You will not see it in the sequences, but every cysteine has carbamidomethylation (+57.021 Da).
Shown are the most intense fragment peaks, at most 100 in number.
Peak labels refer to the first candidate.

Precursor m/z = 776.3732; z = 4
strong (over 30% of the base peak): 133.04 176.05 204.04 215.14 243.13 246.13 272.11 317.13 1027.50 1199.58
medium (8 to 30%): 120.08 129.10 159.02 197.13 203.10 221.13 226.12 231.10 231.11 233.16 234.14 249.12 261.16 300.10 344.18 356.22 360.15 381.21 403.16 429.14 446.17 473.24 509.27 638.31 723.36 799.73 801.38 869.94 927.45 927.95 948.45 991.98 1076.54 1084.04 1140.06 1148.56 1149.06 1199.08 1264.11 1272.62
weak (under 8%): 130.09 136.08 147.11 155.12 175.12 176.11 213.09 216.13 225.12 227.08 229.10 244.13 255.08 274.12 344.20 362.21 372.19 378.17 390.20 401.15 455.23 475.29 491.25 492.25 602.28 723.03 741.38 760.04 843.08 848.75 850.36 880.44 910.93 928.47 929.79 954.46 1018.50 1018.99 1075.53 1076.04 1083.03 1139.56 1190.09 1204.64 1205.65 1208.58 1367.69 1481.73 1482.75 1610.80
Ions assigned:
120.08: immonium F
129.10: y1-H2O
130.09: y1-NH3
133.04: immonium C(cam)
136.08: immonium Y
147.11: y1
176.05: a1
203.10: internal TE-CO
204.04: b1
213.09: internal TE-H2O
215.14: internal LE-CO
216.13: y2-H2O
221.13: internal FT-CO
225.12: internal LE-H2O
231.10: internal TE
231.11: internal FT-H2O
233.16: internal LF-CO
234.14: y2
243.13: internal LE
244.13: internal DK
249.12: internal FT
261.16: internal LF
317.13: b2
344.18: internal TEL
344.20: internal LFT-H2O
356.22: internal LEL
360.15: internal FTE-H2O
362.21: internal LFT
372.19: internal KEN
378.17: internal FTE
381.21: y3
390.20: internal ELF
446.17: b3
491.25: internal ELFT
492.25: y4-NH3
509.27: y4
638.31: y5
723.03: y17+++
723.36: y17+++ isotope
741.38: y11++
799.73: y19+++
801.38: y6
848.75: y20+++
869.94: y13++
927.45: y14++
927.95: y14++ isotope
948.45: y7
991.98: y15++
1018.50: y16-H2O++
1018.99: y16-NH3++
1027.50: y16++
1075.53: y17-NH3++
1076.04: y17-NH3++ isotope
1076.54: y8
1084.04: y17++
1139.56: y18-H2O++
1140.06: y18-H2O++ isotope
1148.56: y18++
1149.06: y18++ isotope
1190.09: y19-H2O++
1199.08: y19++
1199.58: y19++ isotope
1204.64: y9
1205.65: y9 isotope
1264.11: y20-NH3++
1272.62: y20++
1367.69: y10
1481.73: y11
What it could be:
  (carb)-CLELFTELAEDKENYKKFYEQFSK (0.99)
PTMs: carbamylation on the N-terminus | Elemental formula: C141H208N32O45S | Mass error: -1.8 ppm | Intensity explained: 79% | Protein match: Heat shock protein HSP 90-alpha (HSP90AA1, P07900) | Species: Homo sapiens | Neutral mass: 3101.464 Da

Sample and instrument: The sample analysed here came from Homo sapiens. Sample conditions: clinical group: histologically normal; time: fetal; material: ovary; extract: basic reversed-phase peptide fractionation; method: basic reversed-phase fractionation, LTQ Orbitrap Elite; fraction: 13. The protease used was trypsin. Acquired with HCD fragmentation.